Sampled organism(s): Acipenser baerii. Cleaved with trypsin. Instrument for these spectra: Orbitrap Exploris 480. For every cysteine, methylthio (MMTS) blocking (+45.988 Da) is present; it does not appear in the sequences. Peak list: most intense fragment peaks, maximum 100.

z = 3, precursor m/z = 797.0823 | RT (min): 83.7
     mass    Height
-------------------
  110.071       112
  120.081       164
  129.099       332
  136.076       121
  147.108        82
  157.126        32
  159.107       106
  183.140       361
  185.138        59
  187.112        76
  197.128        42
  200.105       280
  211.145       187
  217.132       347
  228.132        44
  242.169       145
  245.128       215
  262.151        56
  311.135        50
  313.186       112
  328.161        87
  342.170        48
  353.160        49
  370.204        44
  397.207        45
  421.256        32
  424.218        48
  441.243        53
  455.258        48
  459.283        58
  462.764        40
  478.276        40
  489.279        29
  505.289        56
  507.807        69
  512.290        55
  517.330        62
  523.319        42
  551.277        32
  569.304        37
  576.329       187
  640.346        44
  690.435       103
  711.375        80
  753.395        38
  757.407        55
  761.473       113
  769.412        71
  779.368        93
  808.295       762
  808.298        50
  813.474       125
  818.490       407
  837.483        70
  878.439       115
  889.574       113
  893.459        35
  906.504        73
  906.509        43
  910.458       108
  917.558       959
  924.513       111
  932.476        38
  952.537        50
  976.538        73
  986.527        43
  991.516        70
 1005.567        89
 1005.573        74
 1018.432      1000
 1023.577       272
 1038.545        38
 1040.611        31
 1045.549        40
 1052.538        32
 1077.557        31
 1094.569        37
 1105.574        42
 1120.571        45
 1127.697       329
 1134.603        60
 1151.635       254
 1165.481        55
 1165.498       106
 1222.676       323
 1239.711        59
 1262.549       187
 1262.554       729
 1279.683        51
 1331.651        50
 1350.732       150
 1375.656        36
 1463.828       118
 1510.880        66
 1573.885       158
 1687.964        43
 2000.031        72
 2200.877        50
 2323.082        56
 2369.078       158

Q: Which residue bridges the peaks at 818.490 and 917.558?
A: The distance between the peaks is 99.068, which fits the residue mass of valine (V), 99.068.

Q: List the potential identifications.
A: AIVHGVIAGVPIPFPIPNEDGCK
Match probability: 0.99
Could also be: none close

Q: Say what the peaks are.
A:
ion	m/z
imm H	110.07
imm F	120.08
b4	421.26
b10++	459.28
b5	478.28
b11++	507.81
b7	690.44
b8	761.47
y7	808.30
b9	818.49
b10	917.56
b19-H2O++	952.54
y9	1018.43
b12	1127.70
y10	1165.50
y11	1262.55
y12	1375.66

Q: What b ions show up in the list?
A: b4, b5, b7, b8, b9, b10, b11 and b12.

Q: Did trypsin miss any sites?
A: Zero.

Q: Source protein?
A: NPC intracellular cholesterol transporter 2 (npc2, A0AAD8D1E6, Acipenser oxyrinchus), residues 72 to 94.

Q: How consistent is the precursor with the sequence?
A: The error is -3.5 ppm relative to the theoretical m/z of 797.0851.